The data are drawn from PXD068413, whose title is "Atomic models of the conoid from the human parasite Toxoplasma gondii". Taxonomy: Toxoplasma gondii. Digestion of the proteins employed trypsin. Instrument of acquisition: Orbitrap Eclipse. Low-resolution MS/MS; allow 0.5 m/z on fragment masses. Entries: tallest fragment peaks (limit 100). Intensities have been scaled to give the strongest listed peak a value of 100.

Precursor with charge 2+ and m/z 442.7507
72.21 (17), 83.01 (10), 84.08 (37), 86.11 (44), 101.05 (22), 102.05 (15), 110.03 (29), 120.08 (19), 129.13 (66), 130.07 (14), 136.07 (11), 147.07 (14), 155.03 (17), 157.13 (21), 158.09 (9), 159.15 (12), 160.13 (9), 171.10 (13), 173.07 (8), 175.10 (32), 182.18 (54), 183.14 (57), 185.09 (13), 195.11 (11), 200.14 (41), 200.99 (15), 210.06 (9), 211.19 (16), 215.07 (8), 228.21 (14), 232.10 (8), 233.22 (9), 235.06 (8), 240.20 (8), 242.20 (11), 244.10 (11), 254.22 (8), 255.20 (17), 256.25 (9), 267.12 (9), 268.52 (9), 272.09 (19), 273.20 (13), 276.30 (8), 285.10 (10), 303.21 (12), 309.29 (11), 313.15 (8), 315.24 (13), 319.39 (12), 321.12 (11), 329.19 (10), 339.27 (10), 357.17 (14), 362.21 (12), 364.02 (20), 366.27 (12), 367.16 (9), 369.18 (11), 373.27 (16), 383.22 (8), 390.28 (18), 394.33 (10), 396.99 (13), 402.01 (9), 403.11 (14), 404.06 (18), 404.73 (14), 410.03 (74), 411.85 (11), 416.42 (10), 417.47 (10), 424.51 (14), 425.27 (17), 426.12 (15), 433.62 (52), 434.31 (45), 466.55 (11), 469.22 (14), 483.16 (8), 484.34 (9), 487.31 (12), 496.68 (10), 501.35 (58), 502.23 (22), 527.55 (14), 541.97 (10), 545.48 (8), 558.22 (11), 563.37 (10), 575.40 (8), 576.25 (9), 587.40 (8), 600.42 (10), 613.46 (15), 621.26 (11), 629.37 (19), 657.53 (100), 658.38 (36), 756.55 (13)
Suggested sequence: QVGVQTPR (99%)
Mods: none
Calculated monoisotopic mass: 883.4876 Da
Precursor error: -0.8 ppm
Matched intensity: 31%
Cleavages seen: 7 of 7
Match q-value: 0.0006
Source protein: Cell division protein CDC48AP (CDC48AP, A0A125YJG8)
Position in protein: 483-490
Taxon: Toxoplasma gondii
Precursor neutral mass: 883.487 Da
Order not fixed by the main ion series: none
Marked peaks: 72.21 immonium V | 101.05 a(1) | 157.13 y(1)-H2O | 175.10 y(1) | 200.14 a(2) | 210.06 b(2)-H2O | 211.19 b(2)-NH3 | 228.21 b(2) | 254.22 y(2)-H2O | 267.12 b(3)-H2O | 272.09 y(2) | 285.10 b(3) | 366.27 b(4)-H2O | 373.27 y(3) | 433.62 p-H2O++ | 501.35 y(4) | 502.23 y(4) isotope | 600.42 y(5) | 613.46 b(6) | 657.53 y(6) | 658.38 y(6) isotope | 756.55 y(7)